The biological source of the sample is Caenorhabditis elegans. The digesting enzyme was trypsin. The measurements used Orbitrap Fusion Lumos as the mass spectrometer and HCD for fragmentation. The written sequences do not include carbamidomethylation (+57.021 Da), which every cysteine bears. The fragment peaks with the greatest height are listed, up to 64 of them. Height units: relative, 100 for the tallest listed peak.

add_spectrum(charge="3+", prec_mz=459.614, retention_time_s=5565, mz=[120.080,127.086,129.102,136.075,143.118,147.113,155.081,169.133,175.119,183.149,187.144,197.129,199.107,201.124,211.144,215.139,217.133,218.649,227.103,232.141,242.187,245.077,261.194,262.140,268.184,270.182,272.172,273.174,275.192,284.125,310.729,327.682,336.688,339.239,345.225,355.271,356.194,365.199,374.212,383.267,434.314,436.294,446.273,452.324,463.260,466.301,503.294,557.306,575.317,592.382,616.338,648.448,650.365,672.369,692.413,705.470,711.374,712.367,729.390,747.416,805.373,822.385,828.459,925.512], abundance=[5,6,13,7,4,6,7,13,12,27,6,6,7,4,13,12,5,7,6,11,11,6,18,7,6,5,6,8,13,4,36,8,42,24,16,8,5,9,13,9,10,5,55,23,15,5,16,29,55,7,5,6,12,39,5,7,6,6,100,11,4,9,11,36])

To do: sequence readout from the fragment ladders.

At charge 3+, a precursor m/z of 459.614 gives a neutral mass of 1375.820 Da.

y ions, from the C-terminus, starting at water plus a proton (19.018):
y1 175.119: +156.101 = R
y2 232.141: +57.022 = G
y3 345.225: +113.084 = L/I
y4 446.273: +101.048 = T
y5 575.317: +129.044 = E
y6 672.369: +97.052 = P
y7 729.390: +57.021 = G
y8 828.459: +99.069 = V
y9 925.512: +97.053 = P
From the end of the y ladder to the whole peptide (MH+): 451.32 = a gap that this step does not resolve

b ions read from the N-terminal end; the starting point is a proton (1.007):
b2 211.144: +210.137 = maybe L/I + P; order not shown
b3 339.239: +128.095 = K
b4 452.324: +113.085 = L/I
b6 648.448: +196.124 = maybe P + V; order not shown
b7 705.470: +57.022 = G

Reading, N- to C-terminus: [210.137]KLPVGPETLGR (unresolved stretches are given as masses). Mass does not tell L from I, so L stands for either.

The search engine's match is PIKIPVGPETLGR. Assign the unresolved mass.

Gap 210.137 -> PI (210.137)
The peptide's calculated mass is 1375.819 Da.

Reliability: confident
Fragment annotation: {"127.086": "GP-CO internal", "155.081": "GP internal", "169.133": "PV-CO internal", "175.119": "y_1", "183.149": "a_2", "187.144": "TL-CO internal", "197.129": "PV internal", "199.107": "PE-CO internal", "211.144": "b_2", "215.139": "TL internal", "227.103": "PE internal", "232.141": "y_2", "242.187": "IK internal", "275.192": "b_5++", "284.125": "GPE internal", "327.682": "y_6-H2O++", "336.688": "y_6++", "339.239": "b_3", "345.225": "y_3", "355.271": "IKI internal", "356.194": "y_7-H2O++", "365.199": "y_7++", "434.314": "b_4-H2O", "446.273": "y_4", "452.324": "b_4", "463.260": "y_9++", "557.306": "y_5-H2O", "575.317": "y_5", "648.448": "b_6", "672.369": "y_6", "705.470": "b_7", "711.374": "y_7-H2O", "712.367": "y_7-NH3", "729.390": "y_7", "828.459": "y_8", "925.512": "y_9"}